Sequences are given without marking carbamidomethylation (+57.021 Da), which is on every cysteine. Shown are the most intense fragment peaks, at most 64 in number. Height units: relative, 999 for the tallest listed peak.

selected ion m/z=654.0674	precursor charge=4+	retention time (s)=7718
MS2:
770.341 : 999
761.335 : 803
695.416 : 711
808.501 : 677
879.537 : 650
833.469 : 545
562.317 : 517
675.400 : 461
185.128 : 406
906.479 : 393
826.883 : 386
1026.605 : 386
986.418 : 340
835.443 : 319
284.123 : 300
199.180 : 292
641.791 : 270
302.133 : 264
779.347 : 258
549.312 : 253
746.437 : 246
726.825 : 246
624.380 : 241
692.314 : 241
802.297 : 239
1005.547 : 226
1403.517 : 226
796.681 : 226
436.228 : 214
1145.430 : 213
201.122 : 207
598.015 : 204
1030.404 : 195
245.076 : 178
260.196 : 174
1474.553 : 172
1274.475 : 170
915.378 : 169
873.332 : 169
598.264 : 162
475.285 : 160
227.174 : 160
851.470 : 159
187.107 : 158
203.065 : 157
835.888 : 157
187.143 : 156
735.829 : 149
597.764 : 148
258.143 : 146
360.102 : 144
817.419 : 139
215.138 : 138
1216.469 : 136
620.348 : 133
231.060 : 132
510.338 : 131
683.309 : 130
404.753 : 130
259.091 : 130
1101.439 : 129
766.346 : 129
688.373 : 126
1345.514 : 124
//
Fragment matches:
260.20,y2 +IK
187.14,y3^2 +L
510.34,y4 +H
624.38,y5 +N
695.42,y6 +A
808.50,y7 +L
404.75,y7^2
879.54,y8 +A
1026.61,y9 +F
185.13,b2 +LA
986.42,b9
360.10,int(DDE)
436.23,int(LANH)
Candidate sequences:
  LADVDHDGYLDDEEFALANHLIK, probability 99%
Theoretical neutral mass: 2612.2395 Da
Intensity explained: 26%
Protein match: EH domain-containing protein 1 (EHD1, A0A671WGY5)
Neutral mass: 2612.240 Da
Residues the ladder does not order: L1-A2, D3-Y9, L10-E14, I22-K23

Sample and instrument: The sample under study is from Sparus aurata. Experimental condition: material: skin mucus; treatment: hypoxia. Digestion protease: trypsin. Acquisition instrument: Q Exactive.